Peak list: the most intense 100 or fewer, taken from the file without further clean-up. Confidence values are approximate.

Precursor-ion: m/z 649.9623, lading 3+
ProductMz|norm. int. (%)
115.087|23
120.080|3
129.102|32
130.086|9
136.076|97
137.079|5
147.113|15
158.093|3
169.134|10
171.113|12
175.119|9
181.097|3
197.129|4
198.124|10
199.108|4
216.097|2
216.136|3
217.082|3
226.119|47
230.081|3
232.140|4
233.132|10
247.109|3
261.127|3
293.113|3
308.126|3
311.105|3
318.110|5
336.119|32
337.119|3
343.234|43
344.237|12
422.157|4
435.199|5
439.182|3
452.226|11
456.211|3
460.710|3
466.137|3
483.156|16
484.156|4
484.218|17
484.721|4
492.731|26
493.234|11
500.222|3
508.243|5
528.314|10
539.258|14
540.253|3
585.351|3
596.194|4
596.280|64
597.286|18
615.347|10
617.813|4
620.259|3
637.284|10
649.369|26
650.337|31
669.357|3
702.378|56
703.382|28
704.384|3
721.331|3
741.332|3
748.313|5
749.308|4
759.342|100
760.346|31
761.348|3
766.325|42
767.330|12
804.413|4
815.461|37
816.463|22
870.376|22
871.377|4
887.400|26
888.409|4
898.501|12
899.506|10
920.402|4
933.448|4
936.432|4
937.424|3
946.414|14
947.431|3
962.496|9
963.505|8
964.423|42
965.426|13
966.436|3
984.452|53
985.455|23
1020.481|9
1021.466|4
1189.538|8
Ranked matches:
1. KSEYEEPTPQYGSGYGR, 99%
Calculated mass: 1946.8646 Da
Bonds covered: 12 of 16
Protein: Uncharacterized protein (A0A3Q7FB67)
Protein positions: 184-200
Order not shown by the fragments: K1-S2, E3-Y4, P7-T8, G14-Y15
Ion assignments: 175.119 (y1 +R), 232.140 (y2 +G), 452.226 (y4 +GY), 539.258 (y5 +S), 596.280 (y6 +G), 759.342 (y7 +Y), 887.400 (y8 +Q), 984.452 (y9 +P), 492.731 (y9 2+), 216.136 (b2 +KS), 508.243 (b4 +EY), 637.284 (b5 +E), 766.325 (b6 +E), 964.423 (b8 +PT), 1189.538 (b10 +PQ), 158.093 (y1-NH3), 435.199 (y4-NH3), 261.127 (y5-H2O 2+), 741.332 (y7-H2O), 870.376 (y8-NH3), 484.218 (y9-NH3 2+), 198.124 (b2-H2O), 199.108 (b2-NH3), 620.259 (b5-NH3), 748.313 (b6-H2O), 946.414 (b8-H2O), 936.432 (a8), 217.082 (int. SE), 226.119 (int. PQ), 293.113 (int. EY), 308.126 (int. YGS), 422.157 (int. EYE), 136.076 (imm. Y), 137.079 (imm. Y isotope), 484.721 (y9-NH3 2+ isotope), 493.234 (y9 2+ isotope), 597.286 (y6 isotope), 760.346 (y7 isotope), 761.348 (y7 2nd isotope), 767.330 (b6 isotope), 871.377 (y8-NH3 isotope), 888.409 (y8 isotope), 965.426 (b8 isotope), 966.436 (b8 2nd isotope), 985.455 (y9 isotope)
Apparently also in the isolation window: DGYM(+15.99)ISSGQPVK, charge 2, m/z 649.31; its peaks: 147.113 (y1), 336.119 (b3), 343.234 (y3), 483.156 (b4), 528.314 (y5), 615.347 (y6), 702.378 (y7), 815.461 (y8), 962.496 (y9)

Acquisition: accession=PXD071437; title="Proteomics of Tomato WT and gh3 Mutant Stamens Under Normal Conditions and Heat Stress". The sample analysed here came from Solanum lycopersicum. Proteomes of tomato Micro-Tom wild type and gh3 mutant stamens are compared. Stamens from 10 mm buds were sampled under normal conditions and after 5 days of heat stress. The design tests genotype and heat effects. Experimental condition: strain: Micro-Tom; material: stamens from 10 mm floral buds. Proteins were digested with trypsin. Instrument used: Q Exactive.